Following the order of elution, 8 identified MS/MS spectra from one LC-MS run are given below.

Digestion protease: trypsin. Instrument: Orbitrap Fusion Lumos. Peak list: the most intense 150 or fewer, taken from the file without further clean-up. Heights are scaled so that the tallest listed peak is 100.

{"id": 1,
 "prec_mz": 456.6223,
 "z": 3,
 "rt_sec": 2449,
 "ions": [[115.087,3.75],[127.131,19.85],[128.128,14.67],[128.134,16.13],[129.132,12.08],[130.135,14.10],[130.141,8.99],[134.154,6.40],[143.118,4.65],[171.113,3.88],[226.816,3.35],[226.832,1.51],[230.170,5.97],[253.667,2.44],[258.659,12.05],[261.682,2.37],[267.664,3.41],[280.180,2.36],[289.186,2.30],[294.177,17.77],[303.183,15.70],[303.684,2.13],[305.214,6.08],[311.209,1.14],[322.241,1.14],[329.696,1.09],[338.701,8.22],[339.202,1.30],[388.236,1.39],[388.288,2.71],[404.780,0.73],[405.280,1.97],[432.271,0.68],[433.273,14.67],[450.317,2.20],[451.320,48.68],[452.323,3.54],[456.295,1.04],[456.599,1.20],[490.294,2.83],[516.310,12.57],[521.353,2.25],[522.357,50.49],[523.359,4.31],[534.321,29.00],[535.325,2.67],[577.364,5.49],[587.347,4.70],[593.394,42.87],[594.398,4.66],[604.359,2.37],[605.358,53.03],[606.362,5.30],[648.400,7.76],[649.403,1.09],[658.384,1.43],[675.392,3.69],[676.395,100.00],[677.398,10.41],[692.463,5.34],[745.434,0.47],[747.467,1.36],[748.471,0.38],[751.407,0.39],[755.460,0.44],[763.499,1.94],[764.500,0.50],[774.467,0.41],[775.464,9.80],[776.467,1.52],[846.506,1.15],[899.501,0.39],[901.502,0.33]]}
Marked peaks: {"451.320": "y1 +K[TMTpro]", "522.357": "y2 +A", "261.682": "y2++", "593.394": "y3 +A", "692.463": "y4 +V", "763.499": "y5 +A", "433.273": "b1 +[TMTpro]-Q", "534.321": "b2 +T", "605.358": "b3 +A", "676.395": "b4 +A", "775.464": "b5 +V", "846.506": "b6 +A", "516.310": "b2-H2O", "587.347": "b3-H2O", "658.384": "b4-H2O", "405.280": "a1", "577.364": "a3", "648.400": "a4", "747.467": "a5", "143.118": "int AV-CO", "171.113": "int AV", "305.214": "intact tag", "127.131": "reporter", "128.128": "reporter", "128.134": "reporter", "129.132": "reporter", "130.135": "reporter", "130.141": "reporter", "134.154": "reporter", "452.323": "y1 isotope", "523.359": "y2 isotope", "535.325": "b2 isotope", "594.398": "y3 isotope", "606.362": "b3 isotope", "649.403": "a4 isotope", "677.398": "b4 isotope", "748.471": "a5 isotope", "764.500": "y5 isotope", "776.467": "b5 isotope"}
Ranking:
* [TMTpro]-QTAAVAAK[TMTpro] (confident, 99%)

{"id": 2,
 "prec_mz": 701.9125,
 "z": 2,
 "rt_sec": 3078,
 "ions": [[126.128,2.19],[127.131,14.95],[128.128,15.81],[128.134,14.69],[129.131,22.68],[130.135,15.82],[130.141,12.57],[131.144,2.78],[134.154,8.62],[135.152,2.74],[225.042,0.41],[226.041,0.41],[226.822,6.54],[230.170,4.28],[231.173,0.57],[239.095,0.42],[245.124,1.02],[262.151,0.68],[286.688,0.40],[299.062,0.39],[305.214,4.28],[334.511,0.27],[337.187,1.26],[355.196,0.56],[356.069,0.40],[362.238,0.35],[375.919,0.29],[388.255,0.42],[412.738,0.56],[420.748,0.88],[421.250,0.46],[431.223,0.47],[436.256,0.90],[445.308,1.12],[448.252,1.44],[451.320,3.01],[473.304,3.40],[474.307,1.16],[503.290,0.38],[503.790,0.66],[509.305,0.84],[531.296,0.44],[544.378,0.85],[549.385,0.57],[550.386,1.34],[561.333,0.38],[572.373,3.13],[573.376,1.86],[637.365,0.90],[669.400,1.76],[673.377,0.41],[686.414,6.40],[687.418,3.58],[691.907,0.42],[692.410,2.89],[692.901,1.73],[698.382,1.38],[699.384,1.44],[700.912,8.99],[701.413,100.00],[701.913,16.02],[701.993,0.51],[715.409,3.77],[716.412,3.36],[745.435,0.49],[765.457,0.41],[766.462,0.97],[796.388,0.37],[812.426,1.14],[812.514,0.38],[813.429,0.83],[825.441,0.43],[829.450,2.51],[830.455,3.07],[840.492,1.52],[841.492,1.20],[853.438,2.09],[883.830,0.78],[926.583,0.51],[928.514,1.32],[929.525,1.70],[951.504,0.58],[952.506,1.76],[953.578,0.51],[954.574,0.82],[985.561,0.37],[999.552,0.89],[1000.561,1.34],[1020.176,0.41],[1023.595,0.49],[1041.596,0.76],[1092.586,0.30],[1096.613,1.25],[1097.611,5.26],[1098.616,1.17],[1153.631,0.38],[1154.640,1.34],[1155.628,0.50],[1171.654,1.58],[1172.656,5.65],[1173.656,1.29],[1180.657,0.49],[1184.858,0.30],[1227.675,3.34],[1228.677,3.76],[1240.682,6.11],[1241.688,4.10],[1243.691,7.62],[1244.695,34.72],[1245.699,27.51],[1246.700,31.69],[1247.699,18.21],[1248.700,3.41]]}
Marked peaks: {"451.320": "y1 +K[TMTpro]", "550.386": "y2 +V", "766.462": "y4 +SE", "1041.596": "y6 +FQ", "362.238": "b1 +[TMTpro]-G", "509.305": "b2 +F", "637.365": "b3 +Q", "853.438": "b5 +SE", "952.506": "b6 +V", "825.441": "a5", "692.901": "precursor-H2O++", "701.913": "precursor++", "305.214": "intact tag", "126.128": "reporter", "127.131": "reporter", "128.128": "reporter", "128.134": "reporter", "129.131": "reporter", "130.135": "reporter", "130.141": "reporter", "131.144": "reporter", "134.154": "reporter", "135.152": "reporter"}
Ranking:
* [TMTpro]-GFQSEVK[TMTpro] (probable, 90%)

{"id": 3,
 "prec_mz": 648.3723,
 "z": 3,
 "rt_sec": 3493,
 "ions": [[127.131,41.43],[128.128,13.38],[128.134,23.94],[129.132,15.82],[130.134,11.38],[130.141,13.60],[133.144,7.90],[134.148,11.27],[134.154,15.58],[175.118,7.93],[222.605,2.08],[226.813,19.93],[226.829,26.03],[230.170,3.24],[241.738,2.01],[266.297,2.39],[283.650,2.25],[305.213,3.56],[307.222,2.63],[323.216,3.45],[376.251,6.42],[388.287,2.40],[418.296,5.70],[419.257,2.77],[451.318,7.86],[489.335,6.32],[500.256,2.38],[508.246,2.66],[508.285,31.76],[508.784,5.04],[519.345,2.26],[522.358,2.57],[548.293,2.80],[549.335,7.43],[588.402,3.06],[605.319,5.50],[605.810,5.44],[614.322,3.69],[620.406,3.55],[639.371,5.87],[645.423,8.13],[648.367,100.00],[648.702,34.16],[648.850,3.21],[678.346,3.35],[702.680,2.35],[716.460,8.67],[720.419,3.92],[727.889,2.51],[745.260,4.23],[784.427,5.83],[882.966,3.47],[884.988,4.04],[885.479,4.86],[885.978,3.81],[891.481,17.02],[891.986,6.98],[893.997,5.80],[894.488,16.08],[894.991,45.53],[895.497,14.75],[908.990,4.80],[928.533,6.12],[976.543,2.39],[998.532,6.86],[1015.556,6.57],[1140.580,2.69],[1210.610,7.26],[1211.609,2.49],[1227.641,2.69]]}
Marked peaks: {"175.118": "y1 +R", "1015.556": "y9", "508.285": "y9++", "1227.641": "y11 +PD", "614.322": "y11++", "678.346": "y13++ +GA", "727.889": "y14++ +V", "784.427": "y15++ +L", "376.251": "b1 +[TMTpro]-A", "489.335": "b2 +L", "588.402": "b3 +V", "645.423": "b4 +G", "716.460": "b5 +A", "928.533": "b7 +PD", "884.988": "b15++", "500.256": "y4-NH3", "998.532": "y9-NH3", "1210.610": "y11-NH3", "605.319": "y11-H2O++", "605.810": "y11-NH3++", "648.367": "precursor+++", "305.213": "intact tag", "127.131": "reporter", "128.128": "reporter", "128.134": "reporter", "129.132": "reporter", "130.134": "reporter", "130.141": "reporter", "133.144": "reporter", "134.148": "reporter", "134.154": "reporter", "508.784": "y9++ isotope", "648.702": "precursor+++ isotope", "1211.609": "y11-NH3 isotope"}
Ranking:
* [TMTpro]-ALVGAPDGSQIIRGER (probable, 90%)

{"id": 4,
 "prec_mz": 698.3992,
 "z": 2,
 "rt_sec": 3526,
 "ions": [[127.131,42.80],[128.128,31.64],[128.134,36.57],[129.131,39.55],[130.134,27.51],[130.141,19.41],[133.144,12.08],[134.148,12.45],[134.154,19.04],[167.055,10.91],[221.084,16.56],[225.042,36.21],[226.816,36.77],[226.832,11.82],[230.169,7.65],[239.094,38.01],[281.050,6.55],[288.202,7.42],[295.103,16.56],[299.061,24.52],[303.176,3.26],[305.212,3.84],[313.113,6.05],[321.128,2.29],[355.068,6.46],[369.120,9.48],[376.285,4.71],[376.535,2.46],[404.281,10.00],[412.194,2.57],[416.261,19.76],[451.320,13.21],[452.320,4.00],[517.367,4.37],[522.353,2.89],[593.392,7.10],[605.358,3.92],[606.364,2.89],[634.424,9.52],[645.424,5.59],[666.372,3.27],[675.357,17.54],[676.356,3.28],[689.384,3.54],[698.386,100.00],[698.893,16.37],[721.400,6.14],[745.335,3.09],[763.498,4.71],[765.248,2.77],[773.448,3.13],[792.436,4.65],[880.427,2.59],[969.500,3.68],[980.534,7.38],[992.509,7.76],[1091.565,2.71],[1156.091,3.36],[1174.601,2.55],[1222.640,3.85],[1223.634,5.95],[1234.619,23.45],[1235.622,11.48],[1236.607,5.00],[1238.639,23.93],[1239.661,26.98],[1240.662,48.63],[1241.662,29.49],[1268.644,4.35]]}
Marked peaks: {"303.176": "y2 +QR", "416.261": "y3 +I", "992.509": "y8", "404.281": "b1 +[TMTpro]-V", "517.367": "b2 +L", "645.424": "b3 +Q", "980.534": "b6 +YGD", "376.285": "a1", "689.384": "precursor-H2O++", "305.212": "intact tag", "127.131": "reporter", "128.128": "reporter", "128.134": "reporter", "129.131": "reporter", "130.134": "reporter", "130.141": "reporter", "133.144": "reporter", "134.148": "reporter", "134.154": "reporter"}
Ranking:
* [TMTpro]-VLQYGDIQR (probable, 90%)

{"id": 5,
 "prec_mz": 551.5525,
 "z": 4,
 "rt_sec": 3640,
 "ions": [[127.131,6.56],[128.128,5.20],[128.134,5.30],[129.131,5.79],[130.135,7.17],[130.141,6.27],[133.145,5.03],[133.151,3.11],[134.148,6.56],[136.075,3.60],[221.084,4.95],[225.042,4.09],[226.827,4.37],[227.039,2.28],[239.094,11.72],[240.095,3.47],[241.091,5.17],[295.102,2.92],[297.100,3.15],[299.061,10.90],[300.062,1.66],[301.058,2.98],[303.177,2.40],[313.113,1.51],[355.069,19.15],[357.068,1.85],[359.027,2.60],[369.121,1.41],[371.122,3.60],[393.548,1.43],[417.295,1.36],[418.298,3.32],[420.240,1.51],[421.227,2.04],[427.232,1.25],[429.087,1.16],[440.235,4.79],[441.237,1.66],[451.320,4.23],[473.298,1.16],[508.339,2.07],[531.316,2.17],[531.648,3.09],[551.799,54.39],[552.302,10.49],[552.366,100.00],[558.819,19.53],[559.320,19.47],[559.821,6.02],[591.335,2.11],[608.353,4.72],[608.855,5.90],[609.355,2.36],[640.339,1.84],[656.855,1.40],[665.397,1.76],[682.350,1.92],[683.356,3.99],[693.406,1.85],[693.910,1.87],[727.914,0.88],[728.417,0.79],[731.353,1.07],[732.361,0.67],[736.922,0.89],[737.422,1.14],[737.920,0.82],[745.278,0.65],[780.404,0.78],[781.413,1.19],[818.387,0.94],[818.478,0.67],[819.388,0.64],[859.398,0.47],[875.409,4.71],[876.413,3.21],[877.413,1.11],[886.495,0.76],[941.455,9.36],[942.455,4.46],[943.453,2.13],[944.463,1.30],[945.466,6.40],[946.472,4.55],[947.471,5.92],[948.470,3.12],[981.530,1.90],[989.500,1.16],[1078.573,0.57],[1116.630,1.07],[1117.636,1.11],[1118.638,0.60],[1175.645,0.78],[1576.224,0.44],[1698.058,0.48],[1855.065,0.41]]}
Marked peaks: {"303.177": "y3 +GAR", "440.235": "y4 +H", "731.353": "y6 +YQ", "818.387": "y7 +S", "875.409": "y8 +G", "1116.630": "b8", "558.819": "b8++", "608.353": "b9++ +V", "693.406": "b11++ +LG", "736.922": "b12++ +S", "727.914": "b12-H2O++", "136.075": "imm. Y", "127.131": "reporter", "128.128": "reporter", "128.134": "reporter", "129.131": "reporter", "130.135": "reporter", "130.141": "reporter", "133.145": "reporter", "133.151": "reporter", "134.148": "reporter", "441.237": "y4 isotope", "559.320": "b8++ isotope", "559.821": "b8++ 2nd isotope", "608.855": "b9++ isotope", "609.355": "b9++ 2nd isotope", "693.910": "b11++ isotope", "728.417": "b12-H2O++ isotope", "732.361": "y6 isotope", "737.422": "b12++ isotope", "737.920": "b12++ 2nd isotope", "819.388": "y7 isotope", "876.413": "y8 isotope", "877.413": "y8 2nd isotope", "1117.636": "b8 isotope", "1118.638": "b8 2nd isotope"}
Ranking:
* [TMTpro]-RVAALEGDVLGSYQHGAR (probable, 90%)

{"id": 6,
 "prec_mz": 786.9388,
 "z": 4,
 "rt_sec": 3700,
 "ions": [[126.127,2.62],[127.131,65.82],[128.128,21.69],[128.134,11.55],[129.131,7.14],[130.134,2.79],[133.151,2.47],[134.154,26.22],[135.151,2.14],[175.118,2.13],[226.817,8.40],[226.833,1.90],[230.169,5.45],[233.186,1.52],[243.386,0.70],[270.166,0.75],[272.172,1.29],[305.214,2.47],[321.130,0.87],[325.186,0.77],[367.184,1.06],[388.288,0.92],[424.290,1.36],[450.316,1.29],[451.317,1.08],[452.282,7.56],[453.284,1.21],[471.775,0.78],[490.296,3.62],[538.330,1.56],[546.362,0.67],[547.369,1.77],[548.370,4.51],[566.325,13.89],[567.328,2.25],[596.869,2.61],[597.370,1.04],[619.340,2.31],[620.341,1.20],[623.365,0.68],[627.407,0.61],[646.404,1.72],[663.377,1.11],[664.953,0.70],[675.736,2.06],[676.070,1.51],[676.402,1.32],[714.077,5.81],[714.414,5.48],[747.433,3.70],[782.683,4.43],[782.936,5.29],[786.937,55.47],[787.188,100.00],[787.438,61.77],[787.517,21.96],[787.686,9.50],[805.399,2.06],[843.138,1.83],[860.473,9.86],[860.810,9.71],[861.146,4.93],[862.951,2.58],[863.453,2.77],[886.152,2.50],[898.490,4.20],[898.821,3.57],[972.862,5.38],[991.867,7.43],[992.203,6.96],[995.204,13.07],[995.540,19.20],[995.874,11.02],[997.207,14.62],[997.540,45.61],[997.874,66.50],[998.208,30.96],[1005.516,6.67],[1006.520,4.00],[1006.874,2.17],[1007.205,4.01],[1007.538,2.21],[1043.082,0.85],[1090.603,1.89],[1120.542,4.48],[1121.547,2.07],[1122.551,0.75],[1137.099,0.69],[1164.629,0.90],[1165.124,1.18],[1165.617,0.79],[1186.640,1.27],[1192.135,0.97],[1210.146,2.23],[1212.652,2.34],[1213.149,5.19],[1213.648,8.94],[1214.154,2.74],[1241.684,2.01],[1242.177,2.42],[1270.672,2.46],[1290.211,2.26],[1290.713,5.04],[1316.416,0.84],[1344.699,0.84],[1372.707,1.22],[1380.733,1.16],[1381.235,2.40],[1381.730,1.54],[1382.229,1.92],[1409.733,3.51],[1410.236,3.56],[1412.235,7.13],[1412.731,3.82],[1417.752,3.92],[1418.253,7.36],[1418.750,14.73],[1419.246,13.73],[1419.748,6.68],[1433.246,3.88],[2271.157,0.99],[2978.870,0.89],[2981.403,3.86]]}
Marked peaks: {"175.118": "y1 +R", "490.296": "y4 +LTT", "619.340": "y5 +E", "805.399": "y7 +GE", "1005.516": "y9 +VT", "1120.542": "y10 +D", "862.951": "y13++ +GK[TMTpro]D", "1241.684": "y17++", "1290.211": "y18++ +P", "860.473": "y18+++", "898.490": "y19+++ +N", "452.282": "b1 +[TMTpro]-F", "566.325": "b2 +N", "663.377": "b3 +P", "596.869": "b5++ +PK[TMTpro]", "646.404": "b6++ +V", "675.736": "b10+++", "714.077": "b11+++ +D", "424.290": "a1", "538.330": "a2", "782.683": "precursor-NH3++++", "786.937": "precursor++++", "305.214": "intact tag", "126.127": "reporter", "127.131": "reporter", "128.128": "reporter", "128.134": "reporter", "129.131": "reporter", "130.134": "reporter", "133.151": "reporter", "134.154": "reporter", "135.151": "reporter", "453.284": "b1 isotope", "567.328": "b2 isotope", "597.370": "b5++ isotope", "620.341": "y5 isotope", "676.070": "b10+++ isotope", "676.402": "b10+++ 2nd isotope", "714.414": "b11+++ isotope", "782.936": "precursor-NH3++++ isotope", "787.188": "precursor++++ isotope", "787.438": "precursor++++ 2nd isotope", "787.686": "precursor++++ 3rd isotope", "860.810": "y18+++ isotope", "861.146": "y18+++ 2nd isotope", "863.453": "y13++ isotope", "898.821": "y19+++ isotope", "1006.520": "y9 isotope", "1121.547": "y10 isotope", "1122.551": "y10 2nd isotope", "1242.177": "y17++ isotope", "1290.713": "y18++ isotope"}
Ranking:
* [TMTpro]-FNPPK[TMTpro]VEGK[TMTpro]DDVTGEELTTR (confident, 99%)

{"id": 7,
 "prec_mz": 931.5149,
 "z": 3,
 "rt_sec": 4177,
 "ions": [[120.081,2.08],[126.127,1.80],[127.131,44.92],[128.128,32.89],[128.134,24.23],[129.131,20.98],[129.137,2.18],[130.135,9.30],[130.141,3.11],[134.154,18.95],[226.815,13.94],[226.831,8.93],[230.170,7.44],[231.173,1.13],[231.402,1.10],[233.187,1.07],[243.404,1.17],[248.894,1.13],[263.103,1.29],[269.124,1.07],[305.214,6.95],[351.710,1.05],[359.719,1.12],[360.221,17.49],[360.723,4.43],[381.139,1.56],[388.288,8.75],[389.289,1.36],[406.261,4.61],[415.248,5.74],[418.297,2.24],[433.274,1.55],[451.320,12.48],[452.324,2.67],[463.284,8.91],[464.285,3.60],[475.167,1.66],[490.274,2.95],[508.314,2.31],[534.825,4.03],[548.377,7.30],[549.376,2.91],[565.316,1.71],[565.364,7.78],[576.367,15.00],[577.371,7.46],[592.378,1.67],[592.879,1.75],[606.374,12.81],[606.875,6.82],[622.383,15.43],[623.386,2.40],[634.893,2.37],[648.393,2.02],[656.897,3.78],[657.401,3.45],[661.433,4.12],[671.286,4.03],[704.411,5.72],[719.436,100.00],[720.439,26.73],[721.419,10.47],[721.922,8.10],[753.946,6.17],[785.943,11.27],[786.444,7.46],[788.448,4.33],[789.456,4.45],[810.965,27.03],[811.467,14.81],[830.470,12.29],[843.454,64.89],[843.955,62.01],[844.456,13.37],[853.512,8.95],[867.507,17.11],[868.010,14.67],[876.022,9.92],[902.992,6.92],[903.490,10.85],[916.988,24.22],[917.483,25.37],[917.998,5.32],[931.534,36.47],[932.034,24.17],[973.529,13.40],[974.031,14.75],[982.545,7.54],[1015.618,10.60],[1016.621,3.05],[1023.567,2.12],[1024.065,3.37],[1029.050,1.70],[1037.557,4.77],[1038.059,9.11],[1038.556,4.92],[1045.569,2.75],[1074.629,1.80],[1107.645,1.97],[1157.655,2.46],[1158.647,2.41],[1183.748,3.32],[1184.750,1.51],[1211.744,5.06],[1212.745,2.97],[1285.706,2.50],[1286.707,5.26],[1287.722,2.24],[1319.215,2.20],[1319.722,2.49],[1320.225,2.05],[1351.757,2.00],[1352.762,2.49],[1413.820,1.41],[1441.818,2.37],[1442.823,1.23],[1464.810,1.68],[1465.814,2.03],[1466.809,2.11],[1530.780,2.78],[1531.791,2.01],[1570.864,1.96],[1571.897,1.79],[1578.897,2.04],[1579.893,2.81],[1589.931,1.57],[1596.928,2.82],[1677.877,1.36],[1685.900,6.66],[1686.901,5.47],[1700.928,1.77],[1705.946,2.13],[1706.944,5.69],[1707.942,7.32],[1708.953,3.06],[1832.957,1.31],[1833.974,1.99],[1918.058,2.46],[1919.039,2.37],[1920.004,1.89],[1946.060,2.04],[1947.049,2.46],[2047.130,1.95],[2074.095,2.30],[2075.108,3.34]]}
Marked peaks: {"451.320": "y1 +K[TMTpro]", "565.364": "y2 +N", "622.383": "y3 +G", "719.436": "y4 +P", "360.221": "y4++", "1107.645": "y7 +FLQ", "661.433": "b3 +[TMTpro]-RVT", "1015.618": "b7", "508.314": "b7++", "1211.744": "b9 +PV", "606.374": "b9++", "656.897": "b10++ +T", "1441.818": "b11 +E", "721.419": "b11++", "1570.864": "b12 +E", "785.943": "b12++", "1685.900": "b13 +D", "843.454": "b13++", "1832.957": "b14 +F", "916.988": "b14++", "1946.060": "b15 +L", "973.529": "b15++", "2074.095": "b16 +Q", "1037.557": "b16++", "351.710": "y4-NH3++", "830.470": "y5-NH3", "1029.050": "b16-NH3++", "1183.748": "a9", "1918.058": "a15", "263.103": "int DF", "269.124": "int PGN", "475.167": "int TEED", "671.286": "int PVTEED", "120.081": "imm. F", "305.214": "intact tag", "126.127": "reporter", "127.131": "reporter", "128.128": "reporter", "128.134": "reporter", "129.131": "reporter", "129.137": "reporter", "130.135": "reporter", "130.141": "reporter", "134.154": "reporter", "360.723": "y4++ isotope", "452.324": "y1 isotope", "606.875": "b9++ isotope", "623.386": "y3 isotope", "657.401": "b10++ isotope", "720.439": "y4 isotope", "721.922": "b11++ isotope", "786.444": "b12++ isotope", "843.955": "b13++ isotope", "844.456": "b13++ 2nd isotope", "917.483": "b14++ isotope", "974.031": "b15++ isotope", "1016.621": "b7 isotope", "1038.059": "b16++ isotope", "1038.556": "b16++ 2nd isotope", "1184.750": "a9 isotope", "1212.745": "b9 isotope", "1442.823": "b11 isotope", "1686.901": "b13 isotope", "1833.974": "b14 isotope", "1947.049": "b15 isotope", "2075.108": "b16 isotope"}
Ranking:
* [TMTpro]-RVTPVGTPVTEEDFLQPGNK[TMTpro] (confident, 99%)

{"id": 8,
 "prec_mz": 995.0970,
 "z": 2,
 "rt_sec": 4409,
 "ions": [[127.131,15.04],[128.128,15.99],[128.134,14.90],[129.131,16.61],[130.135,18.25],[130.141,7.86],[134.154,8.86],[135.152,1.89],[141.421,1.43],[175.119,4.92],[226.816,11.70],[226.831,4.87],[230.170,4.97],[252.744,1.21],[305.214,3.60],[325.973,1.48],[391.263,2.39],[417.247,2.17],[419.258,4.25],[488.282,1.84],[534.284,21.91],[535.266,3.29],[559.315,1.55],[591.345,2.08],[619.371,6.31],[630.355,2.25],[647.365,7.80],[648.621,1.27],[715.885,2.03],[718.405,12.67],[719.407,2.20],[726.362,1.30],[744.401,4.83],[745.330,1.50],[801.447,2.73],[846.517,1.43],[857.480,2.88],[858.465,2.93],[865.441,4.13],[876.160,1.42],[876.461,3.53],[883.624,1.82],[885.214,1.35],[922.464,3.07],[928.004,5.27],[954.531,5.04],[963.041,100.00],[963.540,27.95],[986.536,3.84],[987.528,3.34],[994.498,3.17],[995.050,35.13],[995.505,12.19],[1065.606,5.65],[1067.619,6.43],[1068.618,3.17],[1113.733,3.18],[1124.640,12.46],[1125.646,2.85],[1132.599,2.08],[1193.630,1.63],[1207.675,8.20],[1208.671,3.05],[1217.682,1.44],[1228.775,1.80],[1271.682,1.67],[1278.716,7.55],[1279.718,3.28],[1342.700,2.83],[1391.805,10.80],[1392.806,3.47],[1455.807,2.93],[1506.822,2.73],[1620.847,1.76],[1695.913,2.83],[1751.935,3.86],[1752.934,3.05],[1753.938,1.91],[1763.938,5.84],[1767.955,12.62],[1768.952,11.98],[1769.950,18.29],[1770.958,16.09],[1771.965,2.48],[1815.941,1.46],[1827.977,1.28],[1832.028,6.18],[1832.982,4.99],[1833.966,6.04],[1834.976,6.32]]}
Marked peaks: {"883.624": "y2 +K[TMTpro]K[TMTpro]", "1113.733": "y4 +VM", "1228.775": "y5 +D", "535.266": "b2 +[TMTpro]-DD", "876.461": "b5 +IID", "630.355": "b3-H2O", "858.465": "b5-H2O", "305.214": "intact tag", "127.131": "reporter", "128.128": "reporter", "128.134": "reporter", "129.131": "reporter", "130.135": "reporter", "130.141": "reporter", "134.154": "reporter", "135.152": "reporter"}
Ranking:
* [TMTpro]-DDIIDVMK[TMTpro]K[TMTpro] (probable, 90%)
Probable second peptide in the scan: [TMTpro]-NDIAM[Oxidation]GPLINAAALER (2+), giving y1 175.119, y3 417.247, y4 488.282, b2 534.284, b3 647.365, b4 718.405, y7 744.401, y8 857.480, b5 865.441, b6 922.464, y10 1067.619, y11 1124.640, b8 1132.599, y12 1271.682, y14 1455.807